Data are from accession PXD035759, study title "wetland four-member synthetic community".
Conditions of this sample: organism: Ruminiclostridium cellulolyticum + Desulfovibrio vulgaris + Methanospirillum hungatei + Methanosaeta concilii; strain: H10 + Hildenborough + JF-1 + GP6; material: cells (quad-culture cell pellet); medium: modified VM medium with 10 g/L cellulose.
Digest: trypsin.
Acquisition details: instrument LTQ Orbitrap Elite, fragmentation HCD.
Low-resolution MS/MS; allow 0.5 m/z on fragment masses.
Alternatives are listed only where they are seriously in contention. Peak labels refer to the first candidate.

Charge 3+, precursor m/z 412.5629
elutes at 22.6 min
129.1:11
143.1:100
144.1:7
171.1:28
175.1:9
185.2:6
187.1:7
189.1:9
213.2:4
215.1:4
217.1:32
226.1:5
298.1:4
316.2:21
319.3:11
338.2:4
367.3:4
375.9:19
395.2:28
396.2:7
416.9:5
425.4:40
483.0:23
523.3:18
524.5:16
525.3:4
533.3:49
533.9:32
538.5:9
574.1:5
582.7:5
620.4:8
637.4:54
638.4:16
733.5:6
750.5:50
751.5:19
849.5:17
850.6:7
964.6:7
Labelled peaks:
y1	175.1
y2	338.2
y3	395.2
y4	523.3
y5	637.4
y5++	319.3
y5+++	213.2
y6	750.5
y6++	375.9
y7	849.5
y7++	425.4
y8	964.6
y8++	483.0
y9++	533.3
y10++	582.7
b2	171.1
y5-NH3	620.4
y6-NH3	733.5
y10-H2O++	574.1
a2	143.1
y3 M+1	396.2
y5 M+1	638.4
y6 M+1	751.5
y7 M+1	850.6
Matches: {"AVTDVLNKGYR": "firm"}
Elemental formula: C54H90N16O17
Monoisotopic mass: 1234.6670 Da
Error: -0.1 ppm
Share of listed intensity explained: 75%
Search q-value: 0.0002
Protein: 3-isopropylmalate dehydrogenase (leuB, B8I4G2)
Position in protein: 321-331
Neutral mass: 1234.667 Da
Residues whose order the peaks leave open: none